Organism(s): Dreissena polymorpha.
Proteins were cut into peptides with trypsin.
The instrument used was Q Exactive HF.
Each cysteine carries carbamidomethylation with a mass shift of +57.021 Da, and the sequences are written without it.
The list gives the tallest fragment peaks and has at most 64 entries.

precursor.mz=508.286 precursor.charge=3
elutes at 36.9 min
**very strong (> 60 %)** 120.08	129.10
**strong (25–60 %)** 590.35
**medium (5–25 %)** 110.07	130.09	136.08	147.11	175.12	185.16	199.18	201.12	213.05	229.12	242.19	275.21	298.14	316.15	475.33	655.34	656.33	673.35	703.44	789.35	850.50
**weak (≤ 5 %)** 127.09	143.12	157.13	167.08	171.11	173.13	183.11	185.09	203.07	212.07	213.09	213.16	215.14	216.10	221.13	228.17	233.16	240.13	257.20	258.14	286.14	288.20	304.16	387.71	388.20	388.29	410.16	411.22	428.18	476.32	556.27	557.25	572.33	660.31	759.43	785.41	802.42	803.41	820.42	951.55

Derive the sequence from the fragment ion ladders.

The precursor appears at m/z 508.286 with charge 3+; its neutral mass is 1521.836 Da.

The y series goes from the C-terminus, and its starting value is water plus a proton (19.018):
y1 147.11: +128.09 = K
y2 275.21: +128.10 = K
y3 388.29: +113.08 = L/I
y4 475.33: +87.04 = S
y5 590.35: +115.02 = D
y6 703.44: +113.09 = L/I
y7 850.50: +147.06 = F
y8 951.55: +101.05 = T
What remains between the final y ion and the whole peptide (MH+)? 571.29 = a gap that this step does not resolve

For the b series, read from the N-terminus and start from a proton (1.007):
b2 228.17: +227.16 = a gap (could be K + V, in either order)
b(n) 673.35: +445.18 = a gap that this step does not resolve
b(n) 820.42: +147.07 = F

Between the cleavages of b 228.17 and y 951.55, by the precursor mass: 344.13 = a gap that this step does not resolve

Combined: {227.16}{344.13}TFLDSLKK. These steps give only the mass of each gap. I and L are not distinguished.

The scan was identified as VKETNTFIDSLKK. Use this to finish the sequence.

227.16 Da is VK, whose residues add up to 227.163.
344.13 Da is ETN, whose residues add up to 344.133.
Peptide mass: 1521.840 Da (calculated).

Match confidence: almost certain
Ions assigned: 129.10 is y1-H2O, 120.08 is imm(F), 590.35 is y5, 703.44 is y6, 275.21 is y2, 475.33 is y4, 147.11 is y1, 201.12 is int(SL), 298.14 is int(IDS-H2O), 850.50 is y7, 316.15 is int(IDS), 130.09 is y1-NH3, 242.19 is int(LK), 229.12 is int(ID), 673.35 is b6, 656.33 is b6-NH3, 655.34 is b6-H2O, 216.10 is int(TN), 820.42 is b7, 240.13 is int(KE-H2O), 951.55 is y8, 173.13 is int(SL-CO), 228.17 is b2, 388.29 is y3, 258.14 is int(KE), 203.07 is int(DS), 257.20 is y2-H2O, 183.11 is int(SL-H2O)